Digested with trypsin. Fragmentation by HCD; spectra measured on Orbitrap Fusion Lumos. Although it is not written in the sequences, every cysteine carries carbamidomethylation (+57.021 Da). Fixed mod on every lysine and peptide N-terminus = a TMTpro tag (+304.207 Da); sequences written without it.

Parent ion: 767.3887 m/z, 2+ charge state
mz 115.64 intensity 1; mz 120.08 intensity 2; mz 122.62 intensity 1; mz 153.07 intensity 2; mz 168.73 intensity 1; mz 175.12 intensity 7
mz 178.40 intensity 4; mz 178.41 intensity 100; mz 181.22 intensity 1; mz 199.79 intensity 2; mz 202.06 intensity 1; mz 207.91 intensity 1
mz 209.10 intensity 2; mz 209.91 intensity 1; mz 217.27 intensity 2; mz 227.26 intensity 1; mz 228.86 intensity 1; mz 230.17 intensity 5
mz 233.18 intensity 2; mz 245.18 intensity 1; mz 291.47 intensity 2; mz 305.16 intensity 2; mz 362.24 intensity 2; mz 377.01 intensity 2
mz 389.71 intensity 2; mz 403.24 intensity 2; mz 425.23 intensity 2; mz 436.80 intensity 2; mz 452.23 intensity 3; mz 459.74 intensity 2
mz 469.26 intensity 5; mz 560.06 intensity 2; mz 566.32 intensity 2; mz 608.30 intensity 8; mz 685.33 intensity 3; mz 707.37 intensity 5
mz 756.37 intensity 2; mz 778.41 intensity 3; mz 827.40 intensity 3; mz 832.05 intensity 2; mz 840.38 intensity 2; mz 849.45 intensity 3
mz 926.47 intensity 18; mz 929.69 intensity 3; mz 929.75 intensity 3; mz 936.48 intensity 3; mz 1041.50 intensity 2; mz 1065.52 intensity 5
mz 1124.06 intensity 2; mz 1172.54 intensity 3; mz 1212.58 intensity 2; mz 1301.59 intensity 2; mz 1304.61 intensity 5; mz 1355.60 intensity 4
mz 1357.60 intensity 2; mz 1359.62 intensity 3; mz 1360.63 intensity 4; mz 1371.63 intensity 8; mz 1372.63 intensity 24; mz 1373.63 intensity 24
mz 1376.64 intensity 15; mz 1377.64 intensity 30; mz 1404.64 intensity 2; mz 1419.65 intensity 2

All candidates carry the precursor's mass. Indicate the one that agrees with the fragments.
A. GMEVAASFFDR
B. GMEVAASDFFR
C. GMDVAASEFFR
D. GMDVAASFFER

Final answer: C, GMDVAASEFFR.

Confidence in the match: 99%
Peak assignments: 120.08 = Imm-F, 175.12 = y1, 305.16 = y2-NH3, 362.24 = b1, 452.23 = y3-NH3, 469.26 = y3, 608.30 = b3, 685.33 = y5, 707.37 = b4, 756.37 = y6, 778.41 = b5, 827.40 = y7, 849.45 = b6, 926.47 = y8, 936.48 = b7, 1041.50 = y9, 1065.52 = b8, 1172.54 = y10, 1212.58 = b9